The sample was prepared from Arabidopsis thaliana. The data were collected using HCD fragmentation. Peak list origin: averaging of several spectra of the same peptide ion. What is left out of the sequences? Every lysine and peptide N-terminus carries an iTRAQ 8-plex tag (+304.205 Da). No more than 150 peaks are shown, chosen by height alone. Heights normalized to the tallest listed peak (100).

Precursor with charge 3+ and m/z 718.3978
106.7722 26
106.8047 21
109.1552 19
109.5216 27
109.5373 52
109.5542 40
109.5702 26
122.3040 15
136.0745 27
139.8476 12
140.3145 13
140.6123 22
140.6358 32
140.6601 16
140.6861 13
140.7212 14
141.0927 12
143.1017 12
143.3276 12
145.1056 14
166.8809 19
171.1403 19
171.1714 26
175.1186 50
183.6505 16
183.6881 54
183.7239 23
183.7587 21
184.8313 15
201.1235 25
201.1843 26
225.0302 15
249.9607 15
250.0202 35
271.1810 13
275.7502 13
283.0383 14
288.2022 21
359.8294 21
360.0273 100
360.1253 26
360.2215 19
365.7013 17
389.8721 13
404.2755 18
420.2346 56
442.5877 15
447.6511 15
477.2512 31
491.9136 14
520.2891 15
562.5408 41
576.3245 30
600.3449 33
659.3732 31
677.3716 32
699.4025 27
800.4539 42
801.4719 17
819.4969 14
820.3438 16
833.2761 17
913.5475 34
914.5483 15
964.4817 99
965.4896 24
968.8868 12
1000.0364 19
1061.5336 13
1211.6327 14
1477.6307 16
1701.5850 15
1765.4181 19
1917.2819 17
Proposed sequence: N[Deamidated]GVTATDLVLTVTQM[Oxidation]LR
Conf.: strong, 90%
Elemental formula: C85[13C]7H161N24[15N]O31S
Calculated mass: 2152.1716 Da
Share of listed intensity explained: 30%
Protein: Aconitate hydratase 3, mitochondrial (ACO3, Q9SIB9)
Residues the ladder does not order: A5-D7, L8-M15
Matched peaks: {"175.1186": "y1", "271.1810": "y2-NH3", "288.2022": "y2", "420.2346": "b1", "477.2512": "b2", "576.3245": "b3", "600.3449": "y5-CH4SO", "659.3732": "b4-H2O", "677.3716": "b4", "699.4025": "y6-CH4SO", "800.4539": "y7-CH4SO", "913.5475": "y8-CH4SO", "914.5483": "y8-CH4SO 13C", "964.4817": "b7", "965.4896": "b7 13C"}